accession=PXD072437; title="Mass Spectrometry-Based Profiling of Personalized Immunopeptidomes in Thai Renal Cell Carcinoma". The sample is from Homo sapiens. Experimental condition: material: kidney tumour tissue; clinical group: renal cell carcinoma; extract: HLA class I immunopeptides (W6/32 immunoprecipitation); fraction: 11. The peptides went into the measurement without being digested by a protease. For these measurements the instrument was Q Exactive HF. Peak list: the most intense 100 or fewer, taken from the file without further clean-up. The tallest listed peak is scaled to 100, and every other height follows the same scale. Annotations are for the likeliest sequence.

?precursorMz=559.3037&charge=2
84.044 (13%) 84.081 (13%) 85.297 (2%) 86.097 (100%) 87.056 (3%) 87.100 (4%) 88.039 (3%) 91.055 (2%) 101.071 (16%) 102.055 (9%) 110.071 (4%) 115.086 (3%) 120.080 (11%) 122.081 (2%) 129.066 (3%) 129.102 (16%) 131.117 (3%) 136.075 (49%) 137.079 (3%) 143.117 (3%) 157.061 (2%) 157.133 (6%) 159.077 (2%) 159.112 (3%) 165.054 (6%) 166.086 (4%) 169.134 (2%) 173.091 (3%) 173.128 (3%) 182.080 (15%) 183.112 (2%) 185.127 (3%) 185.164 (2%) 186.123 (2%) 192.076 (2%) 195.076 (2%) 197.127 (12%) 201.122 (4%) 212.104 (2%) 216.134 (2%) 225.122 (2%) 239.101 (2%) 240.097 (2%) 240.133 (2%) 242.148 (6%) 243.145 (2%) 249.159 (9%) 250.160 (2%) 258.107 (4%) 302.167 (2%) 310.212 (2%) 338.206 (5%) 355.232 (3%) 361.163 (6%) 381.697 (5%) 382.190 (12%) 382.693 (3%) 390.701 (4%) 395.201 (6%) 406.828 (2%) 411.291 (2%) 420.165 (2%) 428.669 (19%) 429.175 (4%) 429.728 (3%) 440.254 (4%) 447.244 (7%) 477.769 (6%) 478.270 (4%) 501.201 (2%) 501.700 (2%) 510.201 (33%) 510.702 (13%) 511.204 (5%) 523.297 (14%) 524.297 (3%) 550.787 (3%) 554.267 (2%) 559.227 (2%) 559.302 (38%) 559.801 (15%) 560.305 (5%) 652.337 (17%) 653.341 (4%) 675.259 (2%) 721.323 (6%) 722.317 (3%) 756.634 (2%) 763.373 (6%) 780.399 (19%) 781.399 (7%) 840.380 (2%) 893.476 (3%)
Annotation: imm(L/I) 86.10, imm(Y) 136.08, prec++ 559.30, y6 780.40, y5 652.34, imm(Q) 101.07, prec++ isotope 559.80, y1 182.08, y4 523.30, a1 84.04, imm(K-NH3) 84.08, y6-NH3++ 382.19, a2 197.13, imm(E) 102.06, y7++ 447.24, y6 isotope 781.40, y3 395.20, IQ internal 242.15, y6-NH3 763.37, prec++ 2nd isotope 560.31, y6-H2O++ 381.70, b3 338.21, imm(L/I) isotope 87.10, y5 isotope 653.34, QE internal 258.11, y6++ 390.70, b7++ 440.25, y4 isotope 524.30, IIQ internal 355.23, y7 893.48, y6-NH3++ isotope 382.69, imm(Y) isotope 137.08, prec-NH3++ 550.79, a3 310.21, b2 225.12, y2 239.10, QE-H2O internal 240.10
Leading candidate: [Gln->pyro-Glu]-QIIQEKRGY
Confidence: almost certain, 99%
Mods: cyclisation to pyroglutamate on the N-terminus
Molecular formula: C50H80N14O15
Theoretical neutral mass: 1116.5928 Da
Mass error: +0.1 ppm
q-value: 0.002
Protein: Interferon-induced transmembrane protein 1 (IFITM1, P13164)
Observed mass: 1116.593 Da
Order not fixed by the main ion series: Q1-I2